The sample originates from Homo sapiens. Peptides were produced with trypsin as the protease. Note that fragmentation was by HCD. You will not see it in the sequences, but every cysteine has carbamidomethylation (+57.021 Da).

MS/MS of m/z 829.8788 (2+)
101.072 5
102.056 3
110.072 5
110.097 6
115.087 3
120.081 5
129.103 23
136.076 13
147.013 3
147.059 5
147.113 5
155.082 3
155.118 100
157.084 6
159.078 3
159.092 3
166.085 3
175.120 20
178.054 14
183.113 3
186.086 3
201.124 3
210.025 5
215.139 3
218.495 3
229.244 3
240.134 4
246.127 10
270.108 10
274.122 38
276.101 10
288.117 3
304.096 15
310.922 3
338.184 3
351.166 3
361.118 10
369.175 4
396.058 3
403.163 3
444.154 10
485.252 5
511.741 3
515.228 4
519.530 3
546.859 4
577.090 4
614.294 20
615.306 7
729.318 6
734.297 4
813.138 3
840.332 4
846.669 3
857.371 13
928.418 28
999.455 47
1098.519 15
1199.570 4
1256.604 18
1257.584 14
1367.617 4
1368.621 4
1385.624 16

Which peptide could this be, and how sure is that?
[+43.0058]-VMEGTVAAQDEFYR (prob. 0.99)

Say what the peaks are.
101.072 imm(Q) | 102.056 imm(E) | 115.087 a1 | 120.081 imm(F) | 136.076 imm(Y) | 159.078 int GT | 175.120 y1 | 183.113 int TV-18 | 201.124 int TV | 246.127 a2 | 270.108 int EGT-18 | 274.122 b2 | 288.117 int EGT | 338.184 y2 | 403.163 b3 | 485.252 y3 | 614.294 y4 | 729.318 y5 | 857.371 y6 | 928.418 y7 | 999.455 y8 | 1098.519 y9 | 1199.570 y10 | 1256.604 y11 | 1367.617 y12-18 | 1368.621 y12-17 | 1385.624 y12

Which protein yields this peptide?
Tyrosine-protein kinase CSK (CSK, P41240), residues 172 to 185.

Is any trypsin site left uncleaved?
Zero missed sites.